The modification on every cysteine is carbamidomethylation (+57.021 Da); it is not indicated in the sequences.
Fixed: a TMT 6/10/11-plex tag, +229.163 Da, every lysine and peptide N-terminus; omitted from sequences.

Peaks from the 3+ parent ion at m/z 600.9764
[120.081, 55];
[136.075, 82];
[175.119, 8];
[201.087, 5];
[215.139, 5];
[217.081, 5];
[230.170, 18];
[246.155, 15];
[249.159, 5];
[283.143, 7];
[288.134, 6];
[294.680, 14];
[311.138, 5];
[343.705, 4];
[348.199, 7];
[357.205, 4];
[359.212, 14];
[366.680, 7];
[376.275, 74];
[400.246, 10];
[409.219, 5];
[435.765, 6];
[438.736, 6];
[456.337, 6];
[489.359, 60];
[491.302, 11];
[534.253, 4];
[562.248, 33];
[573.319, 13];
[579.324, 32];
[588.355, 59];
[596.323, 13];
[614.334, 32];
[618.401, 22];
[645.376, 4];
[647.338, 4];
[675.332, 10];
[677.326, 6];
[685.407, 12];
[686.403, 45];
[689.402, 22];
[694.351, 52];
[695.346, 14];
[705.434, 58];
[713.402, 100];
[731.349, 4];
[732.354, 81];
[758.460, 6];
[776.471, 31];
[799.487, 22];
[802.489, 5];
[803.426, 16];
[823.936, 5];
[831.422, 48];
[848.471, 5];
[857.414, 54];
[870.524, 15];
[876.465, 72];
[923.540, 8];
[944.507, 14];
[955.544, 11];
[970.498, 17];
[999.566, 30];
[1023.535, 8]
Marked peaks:
175.119	y1
409.219	y3
579.324	y5
694.351	y6
857.414	y7
970.498	y8
562.248	b3
675.332	b4
732.354	b5
831.422	b6
944.507	b7
677.326	y6-NH3
534.253	a3
647.338	a4
803.426	a6
136.075	imm(Y)
230.170	whole tag
Proposed sequence: DGCIGVLYN[Deamidated]GLAYR, 0.99
Modified residues: deamidation on N9 | Calculated monoisotopic mass: 1799.9079 Da | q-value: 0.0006 | Protein match: Putative transcription elongation factor (CTHT_0060860, G0SF55) | Precursor neutral mass: 1799.907 Da

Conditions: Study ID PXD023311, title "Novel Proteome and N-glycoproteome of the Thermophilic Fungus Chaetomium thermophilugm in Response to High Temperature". The sample analysed here came from Thermochaetoides thermophila. Conditions of this sample: strain: CGMCC 3.17990; material: mycelium; medium: CCM medium; time: 3 days growth; temperature: 30, 50 and 55 °C mixed in one TMT set; fraction: 1. Enzyme used for proteolysis: trypsin. Fragment spectra were generated by HCD and measured on Q Exactive Plus.